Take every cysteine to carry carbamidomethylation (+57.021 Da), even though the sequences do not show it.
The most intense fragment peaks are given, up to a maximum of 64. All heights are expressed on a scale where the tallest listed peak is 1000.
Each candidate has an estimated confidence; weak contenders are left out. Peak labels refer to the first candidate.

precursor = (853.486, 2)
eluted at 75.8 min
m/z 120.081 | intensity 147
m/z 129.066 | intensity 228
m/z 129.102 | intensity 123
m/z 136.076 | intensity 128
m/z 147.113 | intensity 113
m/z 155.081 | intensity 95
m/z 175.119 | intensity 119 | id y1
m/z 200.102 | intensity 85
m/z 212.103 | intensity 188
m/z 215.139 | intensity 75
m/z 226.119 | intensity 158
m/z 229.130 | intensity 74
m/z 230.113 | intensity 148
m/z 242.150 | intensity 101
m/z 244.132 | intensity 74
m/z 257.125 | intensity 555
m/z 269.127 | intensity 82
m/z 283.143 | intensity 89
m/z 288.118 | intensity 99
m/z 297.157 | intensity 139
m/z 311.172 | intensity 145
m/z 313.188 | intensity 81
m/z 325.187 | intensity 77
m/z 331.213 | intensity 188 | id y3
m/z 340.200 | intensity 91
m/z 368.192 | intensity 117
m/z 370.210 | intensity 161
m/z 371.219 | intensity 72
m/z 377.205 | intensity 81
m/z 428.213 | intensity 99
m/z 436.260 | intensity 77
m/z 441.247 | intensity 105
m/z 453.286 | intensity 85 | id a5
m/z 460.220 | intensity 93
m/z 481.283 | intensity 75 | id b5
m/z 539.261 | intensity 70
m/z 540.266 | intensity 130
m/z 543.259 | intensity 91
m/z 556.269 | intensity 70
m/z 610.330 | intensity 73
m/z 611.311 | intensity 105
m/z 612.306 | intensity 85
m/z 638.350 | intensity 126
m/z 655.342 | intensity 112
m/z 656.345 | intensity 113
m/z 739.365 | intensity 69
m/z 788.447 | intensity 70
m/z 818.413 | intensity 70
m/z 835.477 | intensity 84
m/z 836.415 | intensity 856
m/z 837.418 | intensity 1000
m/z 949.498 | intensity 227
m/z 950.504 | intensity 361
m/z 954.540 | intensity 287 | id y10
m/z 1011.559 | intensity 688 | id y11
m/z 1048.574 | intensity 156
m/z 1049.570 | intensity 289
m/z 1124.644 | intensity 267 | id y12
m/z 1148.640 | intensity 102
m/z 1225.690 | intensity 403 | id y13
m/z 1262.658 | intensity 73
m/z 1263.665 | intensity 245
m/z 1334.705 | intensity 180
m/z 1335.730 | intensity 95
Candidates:
1. IGPNVTIGPGVVVGDGVR (high, 90%)
Mods: none; Formula: C75H128N22O23; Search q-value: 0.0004; Neutral mass: 1704.957 Da; Order not shown by the fragments: I1-V5, P9-D15, G16-V17
Probable second peptide in the scan: GAQLADVVLPGAAYTEK/2 at m/z 851.96, with b2 129.066, y1 147.113, b3 257.125, b4 370.210, y3 377.205, b5 441.247, y4 540.266, b6 556.269, b7 655.342, y7 739.365, y8 836.415, y9 949.498, y10 1048.574, y12 1262.658

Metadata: Origin (species): Sporothrix sp. EVs lyophilized, bead-lysed in 8 M urea, reduced (DTT), alkylated (iodoacetamide), trypsin-digested, stage-tip desalted; nanoLC C18 90-min gradient on Orbitrap Exploris 480, DDA with HCD. Cleaved with trypsin. Spectra were recorded on Orbitrap Exploris 480 using HCD fragmentation.